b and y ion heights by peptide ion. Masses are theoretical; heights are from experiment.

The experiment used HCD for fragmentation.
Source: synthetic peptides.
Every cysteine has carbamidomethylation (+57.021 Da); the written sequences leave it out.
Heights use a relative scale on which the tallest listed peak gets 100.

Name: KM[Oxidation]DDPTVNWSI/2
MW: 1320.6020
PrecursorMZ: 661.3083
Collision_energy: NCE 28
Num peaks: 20
132.102 12 y1
219.134 42 y2
276.138 2 b2
302.126 2 b5++
352.650 1 b6++
391.165 3 b3
402.184 2 b7++
405.213 12 y3
459.205 10 b8++
506.192 26 b4
519.256 5 y4
552.245 21 b9++
595.761 9 b10++
618.325 1 y5
704.292 24 b6
803.360 61 b7
816.425 4 y7
917.403 100 b8
1103.483 25 b9
1190.515 5 b10

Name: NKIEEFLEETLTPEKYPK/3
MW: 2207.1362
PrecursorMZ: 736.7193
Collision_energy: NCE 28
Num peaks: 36
147.113 7 y1
243.145 41 b2
244.166 34 y2
268.166 4 y4++
356.229 36 b3
381.213 21 y6++
407.229 11 y3
431.737 16 y7++
485.272 8 b4
488.279 4 y8++
502.258 3 b8++
535.324 8 y4
538.803 11 y9++
566.780 5 b9++
603.324 7 y10++
614.314 10 b5
617.304 13 b10++
664.366 3 y5
667.846 11 y11++
724.369 16 b12++
724.388 16 y12++
761.419 86 y6
797.922 9 y13++
862.467 56 y7
874.467 12 b7
926.964 66 y15++
975.551 22 y8
982.996 10 b16++
983.506 100 y16++
1003.509 12 b8
1076.599 11 y9
1132.552 9 b9
1205.641 8 y10
1233.600 9 b10
1334.684 5 y11
1447.731 4 b12

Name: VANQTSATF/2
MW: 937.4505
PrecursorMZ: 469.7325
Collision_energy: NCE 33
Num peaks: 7
166.086 100 y1
171.113 15 b2
267.134 39 y2
285.156 6 b3
413.214 3 b4
514.262 5 b5
672.331 4 b7

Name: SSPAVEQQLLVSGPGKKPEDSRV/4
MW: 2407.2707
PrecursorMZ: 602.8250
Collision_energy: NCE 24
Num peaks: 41
175.071 23 b2
272.124 1 b3
343.161 5 b4
351.674 2 y6++
361.219 8 y3
371.540 1 y10+++
390.547 2 y11+++
415.722 1 y7++
419.558 5 y12+++
442.230 3 b5
452.581 8 y13+++
490.275 7 y14+++
508.280 1 y9++
527.970 2 y15+++
556.807 15 y10++
570.656 2 y16+++
571.272 1 b6
585.317 16 y11++
613.343 5 y17+++
628.833 40 y12++
645.018 1 b19+++
656.357 17 y18+++
678.367 38 y13++
689.380 23 y19+++
699.331 1 b7
702.342 2 y6
713.059 15 y20+++
734.910 26 y14++
745.409 100 y21+++
774.420 1 y22+++
791.452 7 y15++
827.389 1 b8
830.437 1 y7
853.975 1 b17++
855.481 2 y16++
919.510 2 y17++
940.473 1 b9
984.031 2 y18++
1033.566 1 y19++
1053.557 1 b10
1069.084 1 y20++

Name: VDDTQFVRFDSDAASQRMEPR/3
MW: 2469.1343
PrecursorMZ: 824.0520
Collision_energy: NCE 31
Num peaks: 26
175.119 10 y1
215.103 3 b2
272.172 100 y2
330.130 2 b3
401.214 1 y3
408.711 1 y6++
431.177 2 b4
452.227 1 y7++
487.745 1 y8++
523.264 52 y9++
532.255 2 y4
559.236 1 b5
624.294 19 y11++
681.807 1 y12++
706.304 2 b6
748.836 1 b13++
755.341 3 y13++
784.355 1 b14++
956.460 1 y16++
961.474 1 b8
969.951 1 b17++
1035.471 2 b18++
1099.992 50 b19++
1148.519 2 b20++
1223.569 8 b10
1425.628 12 b12

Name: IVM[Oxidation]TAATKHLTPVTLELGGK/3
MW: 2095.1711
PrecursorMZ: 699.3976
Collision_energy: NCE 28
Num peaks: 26
147.113 11 y1
204.134 9 y2
213.160 63 b2
261.156 13 y3
360.195 46 b3
374.240 15 y4
457.271 50 y9++
485.263 17 b9++
507.795 12 y10++
532.280 9 b5
541.805 27 b10++
592.329 61 b11++
603.317 6 b6
632.867 15 y12++
717.414 19 y7
782.956 30 y15++
818.475 28 y16++
868.999 83 y17++
913.535 98 y9
942.517 100 y18++
992.051 15 y19++
1014.583 26 y10
1082.603 9 b10
1127.667 9 y11
1183.650 12 b11
1264.726 9 y12

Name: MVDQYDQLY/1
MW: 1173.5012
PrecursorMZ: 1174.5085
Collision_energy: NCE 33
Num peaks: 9
182.081 20 y1
231.116 100 b2
295.165 7 y2
346.143 71 b3
474.202 78 b4
637.265 45 b5
752.292 28 b6
880.351 10 b7
993.435 4 b8

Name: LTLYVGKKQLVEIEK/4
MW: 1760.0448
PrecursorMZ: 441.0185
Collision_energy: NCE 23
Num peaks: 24
147.113 8 y1
215.139 24 b2
276.155 2 y2
328.223 1 b3
389.239 3 y3
391.240 1 y10+++
415.264 5 b11+++
424.262 2 y11+++
458.278 1 b12+++
478.617 13 y12+++
491.286 2 b4
516.312 63 y13+++
516.316 63 b9++
518.282 11 y4
538.987 2 b14+++
549.994 100 y14+++
572.858 1 b10++
586.356 14 y10++
617.350 3 y5
635.890 26 y11++
686.914 2 b12++
717.422 40 y12++
730.435 1 y6
773.964 1 y13++

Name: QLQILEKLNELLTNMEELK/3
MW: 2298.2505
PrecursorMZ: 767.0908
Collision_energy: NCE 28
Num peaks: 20
147.113 17 y1
242.150 34 b2
260.197 24 y2
370.208 20 b3
389.239 7 y3
483.293 8 b4
605.346 15 b10++
718.430 6 b12++
763.365 25 y6
787.927 7 y13++
852.448 21 y14++
864.413 100 y7
908.990 38 y15++
965.532 34 y16++
977.497 76 y8
1029.561 43 y17++
1086.103 5 y18++
1090.581 23 y9
1219.624 7 y10
1333.667 14 y11